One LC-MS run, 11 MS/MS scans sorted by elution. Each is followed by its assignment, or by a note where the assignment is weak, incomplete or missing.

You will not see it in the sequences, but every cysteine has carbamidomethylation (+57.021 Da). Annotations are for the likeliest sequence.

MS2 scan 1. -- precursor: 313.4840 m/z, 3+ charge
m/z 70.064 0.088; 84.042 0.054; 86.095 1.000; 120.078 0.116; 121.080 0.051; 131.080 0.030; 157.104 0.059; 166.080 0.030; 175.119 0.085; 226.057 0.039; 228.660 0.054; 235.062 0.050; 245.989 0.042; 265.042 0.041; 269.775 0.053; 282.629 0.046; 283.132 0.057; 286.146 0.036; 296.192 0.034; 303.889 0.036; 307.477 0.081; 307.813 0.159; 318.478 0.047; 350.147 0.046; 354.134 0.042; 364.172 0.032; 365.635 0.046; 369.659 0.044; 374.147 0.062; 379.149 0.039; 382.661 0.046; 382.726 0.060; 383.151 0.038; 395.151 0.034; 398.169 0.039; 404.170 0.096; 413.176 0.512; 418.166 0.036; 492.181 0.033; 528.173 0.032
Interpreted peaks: 175.119 y1 | 528.173 y4 | 369.659 y6^2 | 413.176 y7^2 | 286.146 y2-H2O | 404.170 y7-H2O^2 | 296.192 b3-H2O | 307.477 precursor-H2O^3 | 307.813 precursor-NH3^3 | 70.064 immonium P | 86.095 immonium L/I
Proposed peptide: ISIPDAER + a potassium ion in place of a proton (+37.956 Da) (site open)
Est. probability: 0.75
Competing matches: anything else (0.25)

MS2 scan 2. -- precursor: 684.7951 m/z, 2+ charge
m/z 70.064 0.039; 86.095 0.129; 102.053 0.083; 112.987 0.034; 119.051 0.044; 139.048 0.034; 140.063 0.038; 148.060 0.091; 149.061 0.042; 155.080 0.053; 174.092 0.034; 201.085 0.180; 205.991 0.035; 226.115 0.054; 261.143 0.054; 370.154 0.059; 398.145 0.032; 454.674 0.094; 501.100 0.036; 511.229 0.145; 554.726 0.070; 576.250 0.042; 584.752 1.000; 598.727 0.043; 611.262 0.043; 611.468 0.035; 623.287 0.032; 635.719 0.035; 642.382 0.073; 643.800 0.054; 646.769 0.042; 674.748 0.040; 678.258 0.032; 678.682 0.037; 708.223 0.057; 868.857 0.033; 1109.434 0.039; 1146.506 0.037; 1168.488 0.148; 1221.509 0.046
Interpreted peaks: 148.060 y1 | 261.143 y2 | 398.145 y3 | 511.229 y4 | 1168.488 y11 | 201.085 b2 | 1221.509 b12 | 226.115 int. PGA | 70.064 immonium P | 86.095 immonium L/I | 102.053 immonium E
Proposed peptide: AEPGADSTEIDIE with a sodium ion in place of a proton (+21.982 Da) (unlocalised)
Est. probability: 0.40
Competing matches: anything else (0.60)

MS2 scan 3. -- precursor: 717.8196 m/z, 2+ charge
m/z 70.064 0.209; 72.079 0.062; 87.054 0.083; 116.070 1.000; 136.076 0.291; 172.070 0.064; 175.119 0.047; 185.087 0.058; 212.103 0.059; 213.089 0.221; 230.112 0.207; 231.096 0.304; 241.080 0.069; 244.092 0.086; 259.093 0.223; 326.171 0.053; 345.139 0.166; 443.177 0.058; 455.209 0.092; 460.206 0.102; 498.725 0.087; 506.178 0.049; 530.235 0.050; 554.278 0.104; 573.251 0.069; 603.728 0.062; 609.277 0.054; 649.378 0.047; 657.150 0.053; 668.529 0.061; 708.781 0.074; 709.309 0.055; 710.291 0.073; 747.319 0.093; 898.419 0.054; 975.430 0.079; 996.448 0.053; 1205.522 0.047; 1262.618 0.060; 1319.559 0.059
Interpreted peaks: 116.070 y1 | 230.112 y2 | 460.206 y4 | 259.093 b2 | 747.319 b6 | 975.430 b8 | 1205.522 b10 | 1319.559 b11 | 212.103 y2-H2O | 213.089 y2-NH3 | 443.177 y4-NH3 | 898.419 y8-H2O | 996.448 y9-NH3 | 241.080 b2-H2O | 231.096 a2 | 709.309 precursor-NH3^2 | 244.092 int. EN | 326.171 int. PDI | 345.139 int. TEN | 554.278 int. PDIEV | 70.064 immonium P | 72.079 immonium V | 87.054 immonium N | 136.076 immonium Y
Proposed peptide: EEYPDIEVTENP
Est. probability: 0.80
Competing matches: anything else (0.20)

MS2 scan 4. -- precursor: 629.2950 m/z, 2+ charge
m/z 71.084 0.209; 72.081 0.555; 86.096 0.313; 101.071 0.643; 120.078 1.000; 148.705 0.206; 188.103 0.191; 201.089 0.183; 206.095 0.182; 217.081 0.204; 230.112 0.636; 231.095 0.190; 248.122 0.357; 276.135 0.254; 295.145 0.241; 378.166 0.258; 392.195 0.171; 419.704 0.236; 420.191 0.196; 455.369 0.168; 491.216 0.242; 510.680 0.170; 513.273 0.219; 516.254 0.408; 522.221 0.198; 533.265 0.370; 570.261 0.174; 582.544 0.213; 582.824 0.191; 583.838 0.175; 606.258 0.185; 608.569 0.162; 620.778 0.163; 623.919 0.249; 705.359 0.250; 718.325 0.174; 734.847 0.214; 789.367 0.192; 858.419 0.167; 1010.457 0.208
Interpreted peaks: 248.122 y2 | 420.191 b4 | 533.265 b5 | 1010.457 b10 | 230.112 y2-H2O | 231.095 y2-NH3 | 378.166 y3-NH3 | 522.221 y5-NH3 | 516.254 b5-NH3 | 392.195 a4 | 620.778 precursor-NH3^2 | 276.135 int. FQ | 86.096 immonium L/I | 101.071 immonium Q | 120.078 immonium F
Proposed peptide: FGNTLADSGFQT
Est. probability: 0.60
Competing matches: anything else (0.40)

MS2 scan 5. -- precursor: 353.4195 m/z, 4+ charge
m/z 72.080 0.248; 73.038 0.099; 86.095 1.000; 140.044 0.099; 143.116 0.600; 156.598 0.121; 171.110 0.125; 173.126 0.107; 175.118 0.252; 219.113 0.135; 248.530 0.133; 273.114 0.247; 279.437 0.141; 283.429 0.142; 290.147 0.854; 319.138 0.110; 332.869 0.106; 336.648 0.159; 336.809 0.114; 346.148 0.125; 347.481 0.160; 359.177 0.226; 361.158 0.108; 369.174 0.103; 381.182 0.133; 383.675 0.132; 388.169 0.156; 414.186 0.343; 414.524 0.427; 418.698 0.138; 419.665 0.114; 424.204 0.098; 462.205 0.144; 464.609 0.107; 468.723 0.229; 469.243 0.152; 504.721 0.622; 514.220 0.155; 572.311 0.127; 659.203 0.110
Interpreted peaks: nothing assigned
Proposed peptide: no confident match

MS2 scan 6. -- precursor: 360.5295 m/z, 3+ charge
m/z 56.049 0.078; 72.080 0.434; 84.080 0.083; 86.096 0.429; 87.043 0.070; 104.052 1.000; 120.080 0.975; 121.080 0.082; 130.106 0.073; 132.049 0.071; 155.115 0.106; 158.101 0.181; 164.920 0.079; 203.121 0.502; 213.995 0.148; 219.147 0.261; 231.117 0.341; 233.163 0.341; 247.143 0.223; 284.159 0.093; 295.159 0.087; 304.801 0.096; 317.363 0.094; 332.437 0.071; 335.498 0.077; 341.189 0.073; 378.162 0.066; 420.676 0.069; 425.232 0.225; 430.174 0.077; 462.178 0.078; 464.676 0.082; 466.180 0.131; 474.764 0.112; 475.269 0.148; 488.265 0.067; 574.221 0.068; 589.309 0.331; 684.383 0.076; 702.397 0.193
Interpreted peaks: 341.189 y3 | 488.265 y4 | 589.309 y5 | 295.159 y5^2 | 702.397 y6 | 425.232 y7^2 | 474.764 y8^2 | 231.117 b2 | 684.383 y6-H2O | 203.121 a2 | 219.147 int. VF-CO | 247.143 int. VF | 72.080 immonium V | 84.080 immonium K-NH3 | 86.096 immonium L/I | 104.052 immonium M | 120.080 immonium F
Proposed peptide: MVFLTFHGK
Est. probability: 0.99
Competing matches: -
Mass error: +3.0 ppm | Backbone bonds with an ion: 6 of 8 | Stretches of unproven order: H7-K9

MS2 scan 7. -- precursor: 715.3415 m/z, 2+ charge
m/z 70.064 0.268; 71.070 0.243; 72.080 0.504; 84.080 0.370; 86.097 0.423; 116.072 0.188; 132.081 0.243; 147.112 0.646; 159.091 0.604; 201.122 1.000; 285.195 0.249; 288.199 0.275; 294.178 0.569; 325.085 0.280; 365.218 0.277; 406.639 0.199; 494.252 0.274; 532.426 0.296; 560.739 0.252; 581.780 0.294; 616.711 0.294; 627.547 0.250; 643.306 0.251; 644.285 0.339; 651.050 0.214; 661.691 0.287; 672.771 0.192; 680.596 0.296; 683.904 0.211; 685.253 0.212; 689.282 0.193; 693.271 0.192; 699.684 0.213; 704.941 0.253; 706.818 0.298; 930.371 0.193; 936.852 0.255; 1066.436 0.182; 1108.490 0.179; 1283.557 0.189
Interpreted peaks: nothing assigned
Proposed peptide: unassigned

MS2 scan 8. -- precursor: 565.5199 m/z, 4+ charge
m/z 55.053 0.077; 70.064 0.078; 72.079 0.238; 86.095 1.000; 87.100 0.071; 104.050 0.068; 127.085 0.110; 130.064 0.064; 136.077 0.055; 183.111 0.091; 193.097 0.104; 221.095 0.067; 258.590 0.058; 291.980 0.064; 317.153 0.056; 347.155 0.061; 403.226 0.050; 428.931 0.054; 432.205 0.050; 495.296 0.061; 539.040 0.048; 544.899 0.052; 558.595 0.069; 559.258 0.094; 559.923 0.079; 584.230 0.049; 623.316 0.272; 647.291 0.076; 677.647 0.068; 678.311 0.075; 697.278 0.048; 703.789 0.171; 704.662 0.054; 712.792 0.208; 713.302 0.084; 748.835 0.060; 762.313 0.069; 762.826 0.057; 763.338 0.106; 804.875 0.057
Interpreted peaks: 403.226 y3 | 623.316 y5 | 647.291 y11^2 | 677.647 y18^3 | 712.792 b13^2 | 559.258 y9-H2O^2 | 703.789 b13-H2O^2 | 70.064 immonium P | 72.079 immonium V | 86.095 immonium L/I | 136.077 immonium Y
Proposed peptide: EVGPHEFGITGFDVLGYEVR and a potassium ion in place of a proton (+37.956 Da), position not fixed by the fragments
Est. probability: 0.40
Competing matches: anything else (0.60)

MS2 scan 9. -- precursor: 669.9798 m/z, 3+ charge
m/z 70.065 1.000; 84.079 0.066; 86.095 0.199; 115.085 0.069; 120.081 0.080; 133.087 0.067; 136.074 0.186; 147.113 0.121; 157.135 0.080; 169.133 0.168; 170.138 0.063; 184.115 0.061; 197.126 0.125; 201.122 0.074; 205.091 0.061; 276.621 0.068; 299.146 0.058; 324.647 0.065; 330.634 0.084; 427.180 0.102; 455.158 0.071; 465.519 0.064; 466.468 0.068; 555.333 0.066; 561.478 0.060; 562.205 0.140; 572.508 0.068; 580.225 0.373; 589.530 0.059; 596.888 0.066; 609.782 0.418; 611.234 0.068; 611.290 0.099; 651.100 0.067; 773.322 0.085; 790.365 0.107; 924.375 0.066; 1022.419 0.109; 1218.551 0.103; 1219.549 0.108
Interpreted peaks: 147.113 y1 | 1022.419 y7 | 1218.551 y9 | 609.782 y9^2 | 580.225 b4 | 790.365 b6 | 562.205 b4-H2O | 427.180 int. PVDD | 70.065 immonium P | 86.095 immonium L/I | 120.081 immonium F | 1219.549 y9 iso1
Proposed peptide: [+43.0058]-HHDFPIPVDDWWSWK
Est. probability: 0.25
Competing matches: anything else (0.75)

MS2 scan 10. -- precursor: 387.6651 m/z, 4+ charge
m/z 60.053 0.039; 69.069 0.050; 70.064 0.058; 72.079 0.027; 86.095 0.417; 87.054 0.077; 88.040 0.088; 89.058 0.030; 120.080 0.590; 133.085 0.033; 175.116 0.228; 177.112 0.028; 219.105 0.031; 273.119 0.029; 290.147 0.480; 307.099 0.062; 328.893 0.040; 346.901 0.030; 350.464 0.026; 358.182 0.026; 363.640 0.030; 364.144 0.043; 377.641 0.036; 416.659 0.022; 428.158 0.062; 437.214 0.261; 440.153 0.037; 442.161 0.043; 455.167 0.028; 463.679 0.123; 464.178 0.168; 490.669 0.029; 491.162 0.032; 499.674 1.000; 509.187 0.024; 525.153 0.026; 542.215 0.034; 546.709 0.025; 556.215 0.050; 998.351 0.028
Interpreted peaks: 175.116 y1 | 290.147 y2 | 437.214 y3 | 998.351 b8 | 273.119 y2-NH3 | 87.054 a1 | 525.153 int. D[+37.9469]EIE | 70.064 immonium P | 86.095 immonium L/I | 88.040 immonium D | 120.080 immonium F
Proposed peptide: NPFDEIEDLFDR plus a calcium ion in place of two protons (+37.947 Da), site not determined
Est. probability: 0.40
Competing matches: anything else (0.60)

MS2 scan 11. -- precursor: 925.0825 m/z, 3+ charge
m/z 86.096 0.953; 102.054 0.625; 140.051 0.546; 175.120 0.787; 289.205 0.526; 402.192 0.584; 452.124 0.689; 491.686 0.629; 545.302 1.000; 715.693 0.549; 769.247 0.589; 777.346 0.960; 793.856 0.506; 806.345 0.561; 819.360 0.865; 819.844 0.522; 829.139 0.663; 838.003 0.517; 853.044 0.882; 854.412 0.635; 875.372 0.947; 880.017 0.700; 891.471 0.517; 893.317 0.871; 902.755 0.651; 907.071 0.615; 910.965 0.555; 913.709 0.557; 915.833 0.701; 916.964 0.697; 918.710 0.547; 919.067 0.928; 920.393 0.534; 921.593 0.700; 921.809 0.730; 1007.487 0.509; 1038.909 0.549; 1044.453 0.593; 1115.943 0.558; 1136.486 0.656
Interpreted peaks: nothing assigned
Proposed peptide: no peptide assigned

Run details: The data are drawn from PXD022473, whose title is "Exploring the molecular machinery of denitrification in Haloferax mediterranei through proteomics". Source species: Haloferax mediterranei ATCC 33500. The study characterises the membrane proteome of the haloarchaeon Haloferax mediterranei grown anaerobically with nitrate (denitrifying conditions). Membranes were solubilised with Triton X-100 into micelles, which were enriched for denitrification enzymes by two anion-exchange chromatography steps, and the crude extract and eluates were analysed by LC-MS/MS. Recorded for this sample: strain: R-4 (ATCC 33500); material: membrane fraction (detergent micelles); genotype: wild type; treatment: anaerobic with 50 mM nitrate (denitrifying); time: 6 days anaerobic incubation; medium: 20% salt water with 0.5% yeast extract; extract: Triton X-100 solubilised membrane proteins; method: reversed-phase peptide LC, positive ESI QTOF, Auto MS/MS. enzyme=trypsin. The fragments were produced by CID.